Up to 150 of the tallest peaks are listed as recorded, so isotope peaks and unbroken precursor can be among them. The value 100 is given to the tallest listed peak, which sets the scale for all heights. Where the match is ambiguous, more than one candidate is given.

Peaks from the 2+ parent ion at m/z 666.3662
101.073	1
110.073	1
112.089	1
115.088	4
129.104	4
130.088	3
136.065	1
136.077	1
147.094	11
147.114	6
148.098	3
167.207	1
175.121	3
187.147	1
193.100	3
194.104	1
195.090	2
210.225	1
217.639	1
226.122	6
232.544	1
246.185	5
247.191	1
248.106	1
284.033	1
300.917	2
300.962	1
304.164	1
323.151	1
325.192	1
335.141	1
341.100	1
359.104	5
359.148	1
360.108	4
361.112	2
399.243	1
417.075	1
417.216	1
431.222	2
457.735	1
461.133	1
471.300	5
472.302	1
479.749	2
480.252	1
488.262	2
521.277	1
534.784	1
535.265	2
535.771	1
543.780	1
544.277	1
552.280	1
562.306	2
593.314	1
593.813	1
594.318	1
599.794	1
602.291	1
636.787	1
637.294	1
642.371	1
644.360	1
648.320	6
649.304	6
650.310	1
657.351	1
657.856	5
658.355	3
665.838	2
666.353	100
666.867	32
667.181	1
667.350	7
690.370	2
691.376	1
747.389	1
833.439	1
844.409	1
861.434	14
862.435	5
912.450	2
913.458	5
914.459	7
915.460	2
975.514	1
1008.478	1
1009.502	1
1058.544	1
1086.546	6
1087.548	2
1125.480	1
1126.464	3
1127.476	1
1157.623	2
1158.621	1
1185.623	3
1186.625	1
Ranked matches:
1. RELYQGNPQVK, confident
Modifications: none
Calculated mass: 1330.6993 Da
Intensity explained: 27%
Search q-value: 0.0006
Protein: HD domain-containing protein (RAK27_15590, A0AAW9JWT6)
Precursor neutral mass: 1330.718 Da
Order not fixed by the main ion series: R1-L3
Assigned peaks:
101.073  immonium Q
112.089  immonium R-NH3
129.104  y1-H2O
130.088  y1-NH3
136.077  immonium Y
147.114  y1
246.185  y2
247.191  y2 isotope
325.192  internal PQV
399.243  b3
431.222  b7^2
471.300  y4
472.302  y4 isotope
479.749  b8^2
480.252  b8^2 isotope
535.265  b9-NH3^2
535.771  b9-NH3^2 isotope
543.780  b9^2
544.277  b9^2 isotope
562.306  b4
593.314  b10^2
593.813  b10^2 isotope
594.318  b10^2 2nd isotope
642.371  y6
657.856  parent-NH3^2
658.355  parent-NH3^2 isotope
690.370  b5
691.376  b5 isotope
747.389  b6
833.439  a7
844.409  b7-NH3
861.434  b7
862.435  b7 isotope
1086.546  b9
1087.548  b9 isotope
1157.623  y10-H2O
1158.621  y10-H2O isotope
1185.623  b10
1186.625  b10 isotope

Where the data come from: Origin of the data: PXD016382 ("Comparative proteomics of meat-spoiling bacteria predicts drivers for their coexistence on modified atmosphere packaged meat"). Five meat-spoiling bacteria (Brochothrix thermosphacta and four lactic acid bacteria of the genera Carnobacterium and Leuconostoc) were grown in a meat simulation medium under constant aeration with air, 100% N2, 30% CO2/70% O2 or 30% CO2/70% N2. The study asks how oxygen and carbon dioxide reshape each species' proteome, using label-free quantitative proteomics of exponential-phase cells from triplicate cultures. Conditions of this sample: material: bacterial cells; medium: meat simulation medium; time: exponential growth phase. Digestion protease: trypsin. Spectra were recorded on Q Exactive HF-X using HCD fragmentation.